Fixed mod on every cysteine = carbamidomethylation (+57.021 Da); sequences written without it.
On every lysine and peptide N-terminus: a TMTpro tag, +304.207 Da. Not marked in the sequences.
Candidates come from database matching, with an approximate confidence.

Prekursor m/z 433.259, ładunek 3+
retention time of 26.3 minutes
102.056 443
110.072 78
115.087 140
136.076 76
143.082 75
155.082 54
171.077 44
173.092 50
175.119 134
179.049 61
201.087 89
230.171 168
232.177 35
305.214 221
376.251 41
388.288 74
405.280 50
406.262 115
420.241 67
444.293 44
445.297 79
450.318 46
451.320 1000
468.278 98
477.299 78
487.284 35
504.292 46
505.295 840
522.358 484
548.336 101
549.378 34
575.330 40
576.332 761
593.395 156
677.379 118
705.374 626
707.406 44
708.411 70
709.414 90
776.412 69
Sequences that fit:
- EAAEAAK (probable)
Formula: C44[13C]14H98N10[15N]4O18
Theoretical neutral mass: 1296.7535 Da
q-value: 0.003
Fragment ions: 451.320 y1 | 522.358 y2 | 593.395 y3 | 505.295 b2 | 576.332 b3 | 705.374 b4 | 776.412 b5 | 487.284 b2-H2O | 406.262 a1 | 477.299 a2 | 548.336 a3 | 677.379 a4 | 115.087 int. AA-CO | 143.082 int. AA | 173.092 int. AE-CO | 201.087 int. AE | 102.056 Imm-E | 305.214 whole tag

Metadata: The specimen is from Arabidopsis thaliana. Sample conditions: material: seedlings; medium: MS solid medium. Enzyme: trypsin. Acquired on Q Exactive HF with HCD.